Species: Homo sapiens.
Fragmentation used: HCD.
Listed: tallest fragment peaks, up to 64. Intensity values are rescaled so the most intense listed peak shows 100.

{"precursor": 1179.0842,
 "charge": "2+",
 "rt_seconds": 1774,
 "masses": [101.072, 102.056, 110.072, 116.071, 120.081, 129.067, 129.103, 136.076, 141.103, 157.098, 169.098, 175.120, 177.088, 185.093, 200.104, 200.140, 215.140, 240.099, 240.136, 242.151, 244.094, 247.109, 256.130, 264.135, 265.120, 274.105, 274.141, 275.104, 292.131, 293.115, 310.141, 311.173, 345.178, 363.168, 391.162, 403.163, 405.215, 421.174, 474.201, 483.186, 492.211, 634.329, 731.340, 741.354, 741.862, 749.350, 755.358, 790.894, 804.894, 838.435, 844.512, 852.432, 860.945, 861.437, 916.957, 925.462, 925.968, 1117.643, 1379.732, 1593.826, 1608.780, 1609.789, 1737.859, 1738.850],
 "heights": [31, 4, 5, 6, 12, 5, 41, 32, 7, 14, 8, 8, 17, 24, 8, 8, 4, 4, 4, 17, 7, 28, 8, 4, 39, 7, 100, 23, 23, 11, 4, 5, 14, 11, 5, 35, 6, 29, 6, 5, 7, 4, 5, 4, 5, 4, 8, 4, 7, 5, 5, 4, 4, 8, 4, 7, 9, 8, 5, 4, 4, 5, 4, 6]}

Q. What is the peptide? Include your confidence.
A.
  EYQAKENDFDRLVLQYAPSA | almost certain

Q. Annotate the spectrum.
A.
| m/z | ion |
|---|---|
| 177.088 | y2 |
| 274.141 | y3 |
| 345.178 | y4 |
| 1117.643 | y10 |
| 1379.732 | y12 |
| 1737.859 | y15 |
| 293.115 | b2 |
| 421.174 | b3 |
| 492.211 | b4 |
| 749.350 | b6 |
| 755.358 | b12++ |
| 1608.780 | b13 |
| 804.894 | b13++ |
| 861.437 | b14++ |
| 925.462 | b15++ |
| 256.130 | y3-H2O |
| 275.104 | b2-H2O |
| 403.163 | b3-H2O |
| 474.201 | b4-H2O |
| 731.340 | b6-H2O |
| 852.432 | b14-H2O++ |
| 916.957 | b15-NH3++ |
| 102.056 | a1 |
| 265.120 | a2 |
| 141.103 | int(AP-CO) |
| 157.098 | int(PS-CO) |
| 169.098 | int(AP) |
| 185.093 | int(PS) |
| 200.104 | int(QA) |
| 200.140 | int(AK) |
| 242.151 | int(LQ) |
| 244.094 | int(EN) |
| 264.135 | int(YQ-CO) |
| 292.131 | int(YQ) |
| 363.168 | int(YQA) |
| 405.215 | int(LQY) |
| 101.072 | immonium Q |
| 120.081 | immonium F |
| 136.076 | immonium Y |
| 925.968 | b15++ isotope |
| 1609.789 | b13 isotope |
| 1738.850 | y15 isotope |

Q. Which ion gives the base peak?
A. Identity of m/z 274.141: y3 - the last 3 residues (PSA), charge 1+.

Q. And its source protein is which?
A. Coatomer subunit epsilon (COPE, O14579), residues 289 to 308.

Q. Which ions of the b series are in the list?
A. b2, b3, b4, b6, b12, b13, b14 and b15.

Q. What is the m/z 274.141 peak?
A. The ion observed at m/z 274.141 is y3. It represents the last 3 residues (PSA), charge 1+.